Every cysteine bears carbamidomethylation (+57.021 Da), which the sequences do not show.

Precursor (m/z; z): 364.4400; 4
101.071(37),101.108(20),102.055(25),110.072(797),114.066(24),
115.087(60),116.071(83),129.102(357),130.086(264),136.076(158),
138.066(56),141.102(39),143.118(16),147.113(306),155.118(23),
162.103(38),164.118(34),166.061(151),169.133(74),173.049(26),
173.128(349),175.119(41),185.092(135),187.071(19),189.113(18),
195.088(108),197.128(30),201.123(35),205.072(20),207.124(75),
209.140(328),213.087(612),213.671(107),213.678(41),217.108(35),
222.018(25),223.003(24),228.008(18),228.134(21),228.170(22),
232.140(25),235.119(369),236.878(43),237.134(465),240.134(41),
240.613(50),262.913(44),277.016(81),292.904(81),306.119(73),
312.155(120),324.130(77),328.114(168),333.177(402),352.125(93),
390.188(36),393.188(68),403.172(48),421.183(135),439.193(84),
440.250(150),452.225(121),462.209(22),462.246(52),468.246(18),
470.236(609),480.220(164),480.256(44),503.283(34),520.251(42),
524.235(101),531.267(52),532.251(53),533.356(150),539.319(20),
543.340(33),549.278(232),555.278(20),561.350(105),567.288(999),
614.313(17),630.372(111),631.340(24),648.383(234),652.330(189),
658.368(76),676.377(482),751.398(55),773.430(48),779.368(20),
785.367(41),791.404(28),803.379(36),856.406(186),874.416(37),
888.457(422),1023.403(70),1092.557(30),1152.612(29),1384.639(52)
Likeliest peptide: HVKPVDPDPHGEK (confidence 99%)
Formula: C64H99N19O20
Calculated mass: 1453.7314 Da
Cleavages seen: 8 of 12
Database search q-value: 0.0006
Order not fixed by the main ion series: H1-V2, K3-V5, G11-E12
What each peak is: 147.113 is y1; 333.177 is y3; 470.236 is y4; 567.288 is y5; 779.368 is y7; 390.188 is y7(2+); 237.134 is b2; 561.350 is b5; 676.377 is b6; 773.430 is b7; 888.457 is b8; 129.102 is y1-H2O; 130.086 is y1-NH3; 452.225 is y4-H2O; 549.278 is y5-H2O; 543.340 is b5-H2O; 658.368 is b6-H2O; 209.140 is a2; 533.356 is a5; 648.383 is a6; 169.133 is internal PV-CO; 185.092 is internal DP-CO; 187.071 is internal GE; 195.088 is internal HG; 197.128 is internal PV; 207.124 is internal PH-CO; 213.087 is internal DP; 228.170 is internal VK; 235.119 is internal PH; 306.119 is internal HGE-H2O; 312.155 is internal PVD; 324.130 is internal HGE; 328.114 is internal DPD; 421.183 is internal PHGE; 440.250 is internal KPVD; 524.235 is internal PVDPD; 101.108 is imm. K; 102.055 is imm. E; 110.072 is imm. H

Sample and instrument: The sample was sourced from Nicotiana benthamiana. Sample details: material: leaf; extract: streptavidin-enriched biotinylated proteins; treatment: biotin labelling; method: Q Exactive HF, top7; pooled peak list. Proteins were subjected to digestion with trypsin. Fragment m/z values are singly charged equivalents where a charge could be assigned, and as recorded otherwise.